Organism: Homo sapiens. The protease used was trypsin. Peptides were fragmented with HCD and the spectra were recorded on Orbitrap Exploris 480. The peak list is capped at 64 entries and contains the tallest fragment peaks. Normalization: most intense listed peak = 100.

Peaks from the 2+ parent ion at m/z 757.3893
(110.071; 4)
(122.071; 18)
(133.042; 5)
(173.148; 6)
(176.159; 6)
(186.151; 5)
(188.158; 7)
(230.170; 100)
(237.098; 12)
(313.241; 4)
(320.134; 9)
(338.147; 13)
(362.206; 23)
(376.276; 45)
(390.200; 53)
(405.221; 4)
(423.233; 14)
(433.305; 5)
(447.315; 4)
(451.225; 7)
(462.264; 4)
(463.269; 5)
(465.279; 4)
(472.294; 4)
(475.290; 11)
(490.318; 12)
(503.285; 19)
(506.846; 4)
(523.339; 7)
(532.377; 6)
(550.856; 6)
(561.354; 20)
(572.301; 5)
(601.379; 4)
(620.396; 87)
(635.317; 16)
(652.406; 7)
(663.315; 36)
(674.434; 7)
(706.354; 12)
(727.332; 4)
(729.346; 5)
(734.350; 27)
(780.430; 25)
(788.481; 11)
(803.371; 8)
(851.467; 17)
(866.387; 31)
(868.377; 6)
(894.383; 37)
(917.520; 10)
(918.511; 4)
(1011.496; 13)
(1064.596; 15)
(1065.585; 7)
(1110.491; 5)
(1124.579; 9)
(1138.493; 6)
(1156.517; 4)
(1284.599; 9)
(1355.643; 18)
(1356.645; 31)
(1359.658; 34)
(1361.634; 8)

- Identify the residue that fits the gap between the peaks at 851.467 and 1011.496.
  Observed difference: 160.029. Matching residue: cysteine (C) with carbamidomethylation. Residue mass: 160.031.

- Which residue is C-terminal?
  The residue is lysine (K).

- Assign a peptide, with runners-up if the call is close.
  (tmt)-C(cam)LC(cam)AC(cam)PFK(tmt)
Conf.: confident, 99%
Not ruled out: none found

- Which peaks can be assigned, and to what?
  133.042 (C(cam) immonium), 230.170 (tag ion), 362.206 (a1), 376.276 (y1), 390.200 (b1), 475.290 (a2), 503.285 (b2), 523.339 (y2), 620.396 (y3), 635.317 (a3), 663.315 (b3), 706.354 (a4), 734.350 (b4), 780.430 (y4), 851.467 (y5), 866.387 (a5), 894.383 (b5), 1011.496 (y6), 1124.579 (y7)

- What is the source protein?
  Complement component C9 (C9, P02748), residues 526 to 533.

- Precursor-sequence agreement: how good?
  From the calculated m/z, 757.3901, an error of -1.1 ppm follows.

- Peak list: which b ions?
  b1, b2, b3, b4 and b5.

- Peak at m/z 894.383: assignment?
  The peak at m/z 894.383 belongs to b5, i.e. the first 5 residues (CLCAC), charge 1+.